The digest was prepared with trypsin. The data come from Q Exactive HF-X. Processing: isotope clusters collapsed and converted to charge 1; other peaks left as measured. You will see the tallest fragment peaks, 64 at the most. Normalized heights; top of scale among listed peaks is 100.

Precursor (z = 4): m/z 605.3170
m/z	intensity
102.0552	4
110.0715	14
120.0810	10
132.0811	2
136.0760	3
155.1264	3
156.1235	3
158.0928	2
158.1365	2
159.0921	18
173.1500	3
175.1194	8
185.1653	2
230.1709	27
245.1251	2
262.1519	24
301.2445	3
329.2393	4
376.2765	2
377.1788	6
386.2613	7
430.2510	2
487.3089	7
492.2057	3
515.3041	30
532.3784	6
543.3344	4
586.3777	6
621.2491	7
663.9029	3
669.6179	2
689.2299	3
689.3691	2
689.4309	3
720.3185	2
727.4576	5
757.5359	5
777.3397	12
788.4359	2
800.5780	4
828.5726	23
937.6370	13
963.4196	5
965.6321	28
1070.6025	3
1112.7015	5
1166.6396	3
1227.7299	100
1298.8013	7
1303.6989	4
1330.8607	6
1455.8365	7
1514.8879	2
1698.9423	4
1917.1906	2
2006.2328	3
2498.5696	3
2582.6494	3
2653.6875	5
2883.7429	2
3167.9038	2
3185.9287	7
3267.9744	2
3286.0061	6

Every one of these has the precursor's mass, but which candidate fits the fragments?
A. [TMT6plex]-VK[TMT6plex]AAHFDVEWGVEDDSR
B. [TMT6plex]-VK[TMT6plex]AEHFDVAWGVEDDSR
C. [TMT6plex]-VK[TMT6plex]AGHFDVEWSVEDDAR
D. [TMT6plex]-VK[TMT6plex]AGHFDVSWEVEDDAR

Option A. Ion types: b and y; matched: 17 for A, 12 for B, 3 for C and 3 for D.

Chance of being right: 99%
What each peak is: 1227.73: b7; 965.63: b5; 230.17: cleaved tag; 262.15: y2; 828.57: b4; 159.09: W immonium; 110.07: H immonium; 937.64: a5; 777.34: y7; 120.08: F immonium; 175.12: y1; 1455.84: b9; 621.25: y5; 377.18: y3; 963.42: y8; 757.54: b3; 1112.70: b6; 1698.94: b11; 800.58: a4; 329.24: b1; 102.06: E immonium; 301.24: a1; 663.90: b8(2+); 492.21: y4; 720.32: y6; 158.09: y1-NH3; 245.13: y2-NH3